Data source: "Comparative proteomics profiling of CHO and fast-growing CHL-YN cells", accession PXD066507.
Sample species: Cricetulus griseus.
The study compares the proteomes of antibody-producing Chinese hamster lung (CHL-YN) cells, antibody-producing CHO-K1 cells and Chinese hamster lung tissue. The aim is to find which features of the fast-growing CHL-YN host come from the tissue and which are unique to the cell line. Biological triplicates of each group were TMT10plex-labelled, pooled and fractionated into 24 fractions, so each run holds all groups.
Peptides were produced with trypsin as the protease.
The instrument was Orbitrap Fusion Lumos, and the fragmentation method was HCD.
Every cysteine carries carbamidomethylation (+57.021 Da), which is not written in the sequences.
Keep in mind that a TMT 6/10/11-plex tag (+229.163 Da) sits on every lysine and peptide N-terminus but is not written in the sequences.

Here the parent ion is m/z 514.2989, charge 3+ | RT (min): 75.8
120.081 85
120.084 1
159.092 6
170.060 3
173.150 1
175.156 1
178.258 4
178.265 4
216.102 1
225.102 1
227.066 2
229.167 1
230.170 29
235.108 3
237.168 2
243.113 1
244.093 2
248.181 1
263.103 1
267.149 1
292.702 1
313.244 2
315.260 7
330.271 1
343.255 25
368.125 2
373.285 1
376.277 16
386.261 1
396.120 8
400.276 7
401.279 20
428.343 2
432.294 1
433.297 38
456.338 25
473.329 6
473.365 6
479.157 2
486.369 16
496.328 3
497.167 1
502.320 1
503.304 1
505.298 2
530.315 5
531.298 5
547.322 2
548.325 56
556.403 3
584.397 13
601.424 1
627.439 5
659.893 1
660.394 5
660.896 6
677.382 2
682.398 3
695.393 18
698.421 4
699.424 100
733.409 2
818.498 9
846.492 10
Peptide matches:
- LLQDFFN[Deamidated]GK (50%)
- ILQDFFN[Deamidated]GK (50%)
Leucine and isoleucine cannot be told apart here.
Neutral mass: 1539.875 Da
What each peak is (top candidate): [(120.081, "imm(F)"), (230.170, "whole tag"), (235.108, "int. DF-CO"), (244.093, "int. QD"), (263.103, "int. DF"), (315.260, "a(1)"), (343.255, "b(1)"), (376.277, "y(1)"), (428.343, "a(2)"), (433.297, "y(2)"), (456.338, "b(2)"), (530.315, "y(3)-H2O"), (531.298, "y(3)-NH3"), (548.325, "y(3)"), (556.403, "a(3)"), (584.397, "b(3)"), (677.382, "y(4)-H2O"), (682.398, "b(4)-NH3"), (695.393, "y(4)"), (699.424, "b(4)"), (818.498, "a(5)"), (846.492, "b(5)")]